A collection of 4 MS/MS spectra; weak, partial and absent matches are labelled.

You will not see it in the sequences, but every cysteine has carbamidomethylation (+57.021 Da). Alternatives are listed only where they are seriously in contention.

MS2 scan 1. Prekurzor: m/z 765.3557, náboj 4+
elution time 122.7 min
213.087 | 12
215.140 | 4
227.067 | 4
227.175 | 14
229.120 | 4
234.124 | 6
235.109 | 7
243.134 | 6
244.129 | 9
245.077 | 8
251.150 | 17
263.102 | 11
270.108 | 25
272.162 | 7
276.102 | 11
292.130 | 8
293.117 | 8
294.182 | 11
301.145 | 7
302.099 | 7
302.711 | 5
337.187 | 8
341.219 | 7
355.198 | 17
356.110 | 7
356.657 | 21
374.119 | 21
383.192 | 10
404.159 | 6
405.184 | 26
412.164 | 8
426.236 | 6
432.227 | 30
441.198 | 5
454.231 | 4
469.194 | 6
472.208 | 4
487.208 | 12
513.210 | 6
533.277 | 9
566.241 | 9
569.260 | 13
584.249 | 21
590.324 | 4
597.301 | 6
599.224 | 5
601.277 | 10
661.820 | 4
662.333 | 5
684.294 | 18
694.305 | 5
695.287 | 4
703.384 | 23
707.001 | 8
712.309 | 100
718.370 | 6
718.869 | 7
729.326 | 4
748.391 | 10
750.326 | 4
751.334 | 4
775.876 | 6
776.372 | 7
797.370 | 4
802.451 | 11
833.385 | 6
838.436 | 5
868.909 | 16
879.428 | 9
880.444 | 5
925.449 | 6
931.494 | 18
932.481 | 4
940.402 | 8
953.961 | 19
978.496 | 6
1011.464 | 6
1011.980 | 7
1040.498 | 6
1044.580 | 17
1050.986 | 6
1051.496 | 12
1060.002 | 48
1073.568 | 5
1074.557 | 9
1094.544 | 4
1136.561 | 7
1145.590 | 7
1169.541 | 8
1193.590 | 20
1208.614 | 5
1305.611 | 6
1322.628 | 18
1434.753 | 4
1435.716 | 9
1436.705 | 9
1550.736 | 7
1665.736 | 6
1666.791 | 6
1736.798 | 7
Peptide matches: none found
Neutral mass: 3057.394 Da

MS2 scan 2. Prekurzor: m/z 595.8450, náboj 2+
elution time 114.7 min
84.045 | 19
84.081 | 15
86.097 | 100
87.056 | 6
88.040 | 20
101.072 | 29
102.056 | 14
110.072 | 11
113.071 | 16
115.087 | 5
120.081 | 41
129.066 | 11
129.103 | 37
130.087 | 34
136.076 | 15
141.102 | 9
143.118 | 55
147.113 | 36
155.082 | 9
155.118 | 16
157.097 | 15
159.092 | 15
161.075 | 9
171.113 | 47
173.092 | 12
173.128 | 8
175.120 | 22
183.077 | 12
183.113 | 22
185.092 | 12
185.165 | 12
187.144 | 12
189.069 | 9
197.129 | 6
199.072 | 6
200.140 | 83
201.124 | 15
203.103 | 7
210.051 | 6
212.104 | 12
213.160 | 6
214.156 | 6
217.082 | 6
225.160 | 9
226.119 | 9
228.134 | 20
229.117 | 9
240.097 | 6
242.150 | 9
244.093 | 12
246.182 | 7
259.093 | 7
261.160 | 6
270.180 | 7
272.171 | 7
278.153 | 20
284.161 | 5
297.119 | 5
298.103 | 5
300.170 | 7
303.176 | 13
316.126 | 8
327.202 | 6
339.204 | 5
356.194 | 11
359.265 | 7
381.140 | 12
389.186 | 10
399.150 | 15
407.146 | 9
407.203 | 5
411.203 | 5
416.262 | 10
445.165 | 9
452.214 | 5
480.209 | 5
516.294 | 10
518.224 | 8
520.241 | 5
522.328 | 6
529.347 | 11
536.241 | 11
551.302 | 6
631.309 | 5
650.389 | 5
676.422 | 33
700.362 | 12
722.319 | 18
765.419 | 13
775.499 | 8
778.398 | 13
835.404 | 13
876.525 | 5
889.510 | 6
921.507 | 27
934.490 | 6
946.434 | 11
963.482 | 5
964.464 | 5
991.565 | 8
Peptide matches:
* GLVGVDQYLVK [99%]
PTMs: none
Elemental formula: C55H91N13O16
Explained intensity: 35%
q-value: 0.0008
Protein match: Elongation factor 2 (eef-2, P29691)
Neutral mass: 1189.675 Da
Order not shown by the fragments: G1-L2
What each peak is:
Imm-Q-NH3 84.045
Imm-K-NH3 84.081
Imm-L/I 86.097
Imm-D 88.040
Imm-Q 101.072
y1-H2O 129.103
y1-NH3 130.087
Imm-Y 136.076
a2 143.118
y1 147.113
b2 171.113
y2 246.182
b3 270.180
b4 327.202
y3 359.265
internal DQYL 520.241
y4 522.328
y5 650.389
y6 765.419
y8 921.507

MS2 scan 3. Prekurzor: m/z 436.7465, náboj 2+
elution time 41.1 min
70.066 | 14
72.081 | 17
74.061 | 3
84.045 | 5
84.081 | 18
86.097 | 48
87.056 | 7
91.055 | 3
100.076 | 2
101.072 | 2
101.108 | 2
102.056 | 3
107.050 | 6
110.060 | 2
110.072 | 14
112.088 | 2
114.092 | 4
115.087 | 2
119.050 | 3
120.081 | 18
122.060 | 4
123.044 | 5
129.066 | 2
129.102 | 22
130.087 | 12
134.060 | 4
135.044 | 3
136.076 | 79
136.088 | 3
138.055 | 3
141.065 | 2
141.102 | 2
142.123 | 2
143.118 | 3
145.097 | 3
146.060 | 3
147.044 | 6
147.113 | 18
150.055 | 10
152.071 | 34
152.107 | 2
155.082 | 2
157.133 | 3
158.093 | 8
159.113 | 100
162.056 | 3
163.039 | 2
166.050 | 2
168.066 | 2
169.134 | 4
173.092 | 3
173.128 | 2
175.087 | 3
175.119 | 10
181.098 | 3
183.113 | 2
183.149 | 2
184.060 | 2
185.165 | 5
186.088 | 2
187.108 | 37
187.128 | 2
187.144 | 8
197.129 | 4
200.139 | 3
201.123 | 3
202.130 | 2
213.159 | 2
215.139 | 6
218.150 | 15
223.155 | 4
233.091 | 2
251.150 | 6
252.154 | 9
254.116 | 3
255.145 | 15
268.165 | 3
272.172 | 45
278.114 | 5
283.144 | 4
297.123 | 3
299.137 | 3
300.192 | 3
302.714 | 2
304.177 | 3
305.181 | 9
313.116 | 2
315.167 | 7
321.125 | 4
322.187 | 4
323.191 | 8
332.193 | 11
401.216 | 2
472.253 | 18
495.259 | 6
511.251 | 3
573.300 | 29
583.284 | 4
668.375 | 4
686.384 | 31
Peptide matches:
* SVLTAEPR [99%]
PTMs: none
Elemental formula: C37H65N11O13
Explained intensity: 48%
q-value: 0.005
Protein match: Elongation factor 2 (eef-2, P29691)
Neutral mass: 871.478 Da
Order not shown by the fragments: S1-V2
What each peak is:
Imm-P 70.066
Imm-V 72.081
Imm-T 74.061
Imm-E-H2O 84.045
Imm-L/I 86.097
Imm-E 102.056
Imm-R-NH3 112.088
internal TA-CO 145.097
internal TA-H2O 155.082
y1-NH3 158.093
a2 159.113
internal TA 173.092
y1 175.119
internal VL-CO 185.165
b2 187.108
internal LT-CO 187.144
internal LT-H2O 197.129
internal VL 213.159
internal LT 215.139
y2-NH3 255.145
y2 272.172
b3 300.192
y3 401.216
y4 472.253
y5 573.300
y6-H2O 668.375
y6 686.384

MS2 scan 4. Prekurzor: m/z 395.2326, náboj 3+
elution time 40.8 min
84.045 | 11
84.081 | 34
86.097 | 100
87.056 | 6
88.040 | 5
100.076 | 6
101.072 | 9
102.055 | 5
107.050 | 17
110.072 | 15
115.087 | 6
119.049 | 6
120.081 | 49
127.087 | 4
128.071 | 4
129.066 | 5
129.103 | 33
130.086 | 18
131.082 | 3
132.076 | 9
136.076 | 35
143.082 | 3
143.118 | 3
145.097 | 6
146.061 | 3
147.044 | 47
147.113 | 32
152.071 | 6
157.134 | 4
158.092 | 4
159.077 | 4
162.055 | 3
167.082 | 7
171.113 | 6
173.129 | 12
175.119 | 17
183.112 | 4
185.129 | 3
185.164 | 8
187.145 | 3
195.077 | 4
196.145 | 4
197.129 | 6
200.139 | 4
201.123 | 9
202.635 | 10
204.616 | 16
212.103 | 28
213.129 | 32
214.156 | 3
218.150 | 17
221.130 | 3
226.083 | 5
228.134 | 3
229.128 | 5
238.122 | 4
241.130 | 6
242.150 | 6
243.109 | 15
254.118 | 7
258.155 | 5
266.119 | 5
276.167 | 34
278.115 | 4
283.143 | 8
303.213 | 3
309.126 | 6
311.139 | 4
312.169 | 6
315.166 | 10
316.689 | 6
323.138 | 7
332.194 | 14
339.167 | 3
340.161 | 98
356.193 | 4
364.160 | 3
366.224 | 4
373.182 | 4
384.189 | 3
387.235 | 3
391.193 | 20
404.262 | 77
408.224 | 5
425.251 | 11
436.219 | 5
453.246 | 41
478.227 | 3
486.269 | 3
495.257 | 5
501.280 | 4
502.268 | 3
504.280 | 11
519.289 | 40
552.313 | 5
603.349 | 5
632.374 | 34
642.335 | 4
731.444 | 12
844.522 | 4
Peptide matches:
* PNQIVLDTRK [99%]
PTMs: none
Elemental formula: C51H90N16O16
Explained intensity: 54%
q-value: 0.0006
Protein match: Elongation factor 2 (eef-2, P29691)
Neutral mass: 1182.676 Da
Order not shown by the fragments: P1-N2
What each peak is:
Imm-Q-NH3 84.045
Imm-K-NH3 84.081
Imm-L/I 86.097
Imm-N 87.056
Imm-D 88.040
Imm-Q 101.072
y1-H2O 129.103
y1-NH3 130.086
y1 147.113
b2-NH3 195.077
y3^2+ 202.635
b2 212.103
internal QI-CO 214.156
internal QI 242.150
internal NQ 243.109
internal TR 258.155
y2 303.213
a3 312.169
y5^2+ 316.689
b3-NH3 323.138
b3 340.161
internal NQI 356.193
y6^2+ 366.224
internal DTR 373.182
y3-NH3 387.235
y3 404.262
a4 425.251
b4-NH3 436.219
b4 453.246
internal LDTR 486.269
y4-H2O 501.280
y4 519.289
b5 552.313
y5 632.374
y6 731.444
y7 844.522

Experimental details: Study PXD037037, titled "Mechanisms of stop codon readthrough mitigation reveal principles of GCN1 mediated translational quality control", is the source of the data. Species listed for the study: Caenorhabditis elegans and Homo sapiens. Protease for the digest: trypsin. Tandem mass spectra were obtained on Q Exactive HF by means of HCD fragmentation.